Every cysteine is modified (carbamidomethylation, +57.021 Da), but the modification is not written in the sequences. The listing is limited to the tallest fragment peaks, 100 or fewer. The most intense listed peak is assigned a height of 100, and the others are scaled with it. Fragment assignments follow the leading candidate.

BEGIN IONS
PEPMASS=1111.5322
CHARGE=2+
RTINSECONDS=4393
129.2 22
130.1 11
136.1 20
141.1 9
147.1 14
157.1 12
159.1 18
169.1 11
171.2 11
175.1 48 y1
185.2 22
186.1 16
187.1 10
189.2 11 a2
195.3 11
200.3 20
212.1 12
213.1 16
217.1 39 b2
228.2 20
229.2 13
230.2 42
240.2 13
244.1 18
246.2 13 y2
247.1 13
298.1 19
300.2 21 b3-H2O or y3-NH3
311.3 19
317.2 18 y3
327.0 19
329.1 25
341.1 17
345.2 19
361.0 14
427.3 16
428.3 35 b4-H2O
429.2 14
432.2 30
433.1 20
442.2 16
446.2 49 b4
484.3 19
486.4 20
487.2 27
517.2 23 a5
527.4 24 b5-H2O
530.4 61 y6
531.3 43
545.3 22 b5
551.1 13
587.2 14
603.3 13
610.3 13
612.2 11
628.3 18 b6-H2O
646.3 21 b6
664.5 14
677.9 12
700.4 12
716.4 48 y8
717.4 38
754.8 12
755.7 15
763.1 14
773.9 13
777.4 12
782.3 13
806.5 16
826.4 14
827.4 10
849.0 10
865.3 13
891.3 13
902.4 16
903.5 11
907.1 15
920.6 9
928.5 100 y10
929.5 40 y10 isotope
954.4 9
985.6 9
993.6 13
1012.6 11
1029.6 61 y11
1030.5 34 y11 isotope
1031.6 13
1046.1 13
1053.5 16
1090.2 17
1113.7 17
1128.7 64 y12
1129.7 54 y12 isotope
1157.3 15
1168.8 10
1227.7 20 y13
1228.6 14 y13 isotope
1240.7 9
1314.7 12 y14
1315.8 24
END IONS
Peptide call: TDTQVTFDSVVTPDADAAAAAR (confidence 99%)
Modifications: none; Monoisotopic mass: 2221.0499 Da; Intensity explained: 41%; Cleavages seen: 14 of 21; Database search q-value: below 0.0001; Protein: Nicotinate-nucleotide--dimethylbenzimidazole phosphoribosyltransferase (cobT, A0R064); Location: 2-23; Taxon: Mycolicibacterium smegmatis; Order taken from the database: T1-D2, T3-Q4, F7-D8, P13-D14, A15-D16

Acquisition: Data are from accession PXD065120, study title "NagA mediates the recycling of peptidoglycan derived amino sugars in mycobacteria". Source species: Mycolicibacterium smegmatis. The sample: material: whole cells; medium: Middlebrook 7H9; time: mid-exponential phase (OD600 0.8); genotype: wild type. The protein sample was treated with trypsin for digestion. These spectra were measured on Orbitrap Fusion. The fragment scans are low resolution (about ±0.5 m/z).